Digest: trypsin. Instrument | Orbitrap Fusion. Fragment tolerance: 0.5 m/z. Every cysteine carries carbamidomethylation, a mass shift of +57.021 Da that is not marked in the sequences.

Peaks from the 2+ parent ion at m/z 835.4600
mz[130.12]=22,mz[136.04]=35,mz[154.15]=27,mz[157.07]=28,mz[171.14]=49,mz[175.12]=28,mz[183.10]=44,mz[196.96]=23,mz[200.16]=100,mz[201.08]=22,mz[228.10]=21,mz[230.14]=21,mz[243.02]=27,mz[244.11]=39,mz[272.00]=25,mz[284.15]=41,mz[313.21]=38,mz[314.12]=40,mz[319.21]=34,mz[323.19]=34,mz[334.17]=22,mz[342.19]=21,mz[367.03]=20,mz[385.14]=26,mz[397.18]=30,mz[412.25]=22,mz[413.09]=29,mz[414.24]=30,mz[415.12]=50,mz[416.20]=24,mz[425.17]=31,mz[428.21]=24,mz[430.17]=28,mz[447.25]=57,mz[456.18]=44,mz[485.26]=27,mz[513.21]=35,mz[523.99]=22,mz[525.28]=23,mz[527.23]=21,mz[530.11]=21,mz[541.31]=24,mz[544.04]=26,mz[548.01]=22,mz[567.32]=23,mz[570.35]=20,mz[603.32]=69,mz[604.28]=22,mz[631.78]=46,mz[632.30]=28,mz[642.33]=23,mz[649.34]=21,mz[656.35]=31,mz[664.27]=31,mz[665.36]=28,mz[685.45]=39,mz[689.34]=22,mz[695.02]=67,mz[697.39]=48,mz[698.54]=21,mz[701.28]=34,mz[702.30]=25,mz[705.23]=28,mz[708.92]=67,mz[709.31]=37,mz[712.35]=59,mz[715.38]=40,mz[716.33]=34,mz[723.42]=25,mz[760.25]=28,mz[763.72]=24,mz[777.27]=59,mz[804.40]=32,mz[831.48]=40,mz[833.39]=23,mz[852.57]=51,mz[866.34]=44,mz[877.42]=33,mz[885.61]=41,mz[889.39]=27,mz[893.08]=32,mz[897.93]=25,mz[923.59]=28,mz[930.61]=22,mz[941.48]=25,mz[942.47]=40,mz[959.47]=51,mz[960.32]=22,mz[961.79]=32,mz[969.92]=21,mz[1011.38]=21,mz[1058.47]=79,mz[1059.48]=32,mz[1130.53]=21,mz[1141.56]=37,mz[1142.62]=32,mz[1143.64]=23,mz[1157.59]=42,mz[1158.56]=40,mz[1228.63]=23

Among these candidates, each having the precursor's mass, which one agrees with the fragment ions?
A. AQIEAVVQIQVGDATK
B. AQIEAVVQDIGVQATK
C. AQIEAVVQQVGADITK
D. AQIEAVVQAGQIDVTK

The answer is B.

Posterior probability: 99%
Explained peaks:
319.21: y3
447.25: y4
603.32: y6
831.48: y8
959.47: y9
1058.47: y10
1157.59: y11
1228.63: y12
200.16: b2
313.21: b3
513.21: b5
230.14: y2-H2O
430.17: y4-NH3
941.48: y9-H2O
183.10: b2-NH3
425.17: b4-NH3
414.24: a4
485.26: a5
604.28: y6 iso1
960.32: y9 iso1
1059.48: y10 iso1